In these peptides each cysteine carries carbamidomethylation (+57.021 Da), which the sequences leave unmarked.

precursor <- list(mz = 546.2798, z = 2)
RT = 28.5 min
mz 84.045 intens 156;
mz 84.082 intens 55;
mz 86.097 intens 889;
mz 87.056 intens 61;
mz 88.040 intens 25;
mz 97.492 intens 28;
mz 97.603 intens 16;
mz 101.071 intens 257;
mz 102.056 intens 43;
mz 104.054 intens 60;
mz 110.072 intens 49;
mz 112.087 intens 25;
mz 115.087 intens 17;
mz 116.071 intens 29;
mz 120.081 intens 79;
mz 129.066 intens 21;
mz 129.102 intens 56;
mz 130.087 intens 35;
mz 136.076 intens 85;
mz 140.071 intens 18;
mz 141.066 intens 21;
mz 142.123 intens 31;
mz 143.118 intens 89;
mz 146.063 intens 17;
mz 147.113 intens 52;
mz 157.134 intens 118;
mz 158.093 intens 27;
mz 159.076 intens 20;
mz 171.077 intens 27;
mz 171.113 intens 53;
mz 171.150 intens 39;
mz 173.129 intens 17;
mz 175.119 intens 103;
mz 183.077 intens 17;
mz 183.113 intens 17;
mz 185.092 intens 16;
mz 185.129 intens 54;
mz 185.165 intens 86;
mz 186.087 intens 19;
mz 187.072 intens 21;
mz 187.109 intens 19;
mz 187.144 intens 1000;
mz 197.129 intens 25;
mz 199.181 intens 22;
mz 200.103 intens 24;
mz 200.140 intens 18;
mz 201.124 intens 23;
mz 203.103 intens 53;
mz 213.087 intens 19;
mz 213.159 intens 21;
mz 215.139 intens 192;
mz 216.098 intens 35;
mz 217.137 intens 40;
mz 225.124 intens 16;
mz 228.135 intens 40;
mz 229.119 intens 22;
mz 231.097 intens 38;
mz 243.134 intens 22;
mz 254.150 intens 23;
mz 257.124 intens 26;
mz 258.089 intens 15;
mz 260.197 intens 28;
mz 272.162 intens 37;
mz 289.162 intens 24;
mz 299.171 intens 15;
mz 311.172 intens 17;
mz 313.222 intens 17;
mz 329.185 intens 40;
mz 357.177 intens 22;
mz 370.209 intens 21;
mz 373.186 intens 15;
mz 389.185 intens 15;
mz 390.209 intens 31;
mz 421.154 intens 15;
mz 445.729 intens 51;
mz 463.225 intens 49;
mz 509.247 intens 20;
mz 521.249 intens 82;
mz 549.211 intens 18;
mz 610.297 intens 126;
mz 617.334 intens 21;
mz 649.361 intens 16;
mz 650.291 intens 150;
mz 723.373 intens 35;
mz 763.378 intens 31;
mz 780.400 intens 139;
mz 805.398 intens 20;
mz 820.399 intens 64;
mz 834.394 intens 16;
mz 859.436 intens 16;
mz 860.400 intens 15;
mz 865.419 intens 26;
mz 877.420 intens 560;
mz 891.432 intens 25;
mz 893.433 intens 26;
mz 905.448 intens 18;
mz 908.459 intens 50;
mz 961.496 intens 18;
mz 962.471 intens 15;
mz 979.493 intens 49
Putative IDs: {"TLGGIEMTNR": "99%"}
Formula: C44H78N14O16S
Precursor mass error: +0.9 ppm
Share of listed intensity explained: 61%
Stretches of unproven order: T1-L2
Assignments: a2 (187.144); imm L/I (86.097); y8 (877.420); b2 (215.139); imm E-H2O (84.045); y5 (650.291); y1 (175.119); int. LG-CO (143.118); y4 (521.249); y7 (820.399); imm N (87.056); imm M (104.054); int. LG (171.113); imm E (102.056); int. LGG (228.135); b4 (329.185); b3 (272.162); int. TN (216.098); y6 (763.378); y3 (390.209); y1-NH3 (158.093); imm R-NH3 (112.087); b2-H2O (197.129); y2 (289.162); b3-H2O (254.150); int. IE (243.134); int. GGIE (357.177); b4-H2O (311.172); int. IE-H2O (225.124); y8-NH3 (860.400); y3-NH3 (373.186)
Probable second peptide in the scan: IAQGIFSNSR/2 at m/z 546.80, with b2 (185.129); b4 (370.209); y4 (463.225); y5 (610.297); y7 (780.400); y8 (908.459); y9 (979.493)

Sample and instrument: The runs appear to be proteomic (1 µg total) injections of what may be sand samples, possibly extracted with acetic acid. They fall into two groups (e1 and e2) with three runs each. Digestion of the proteins employed trypsin. The experiment used HCD for fragmentation.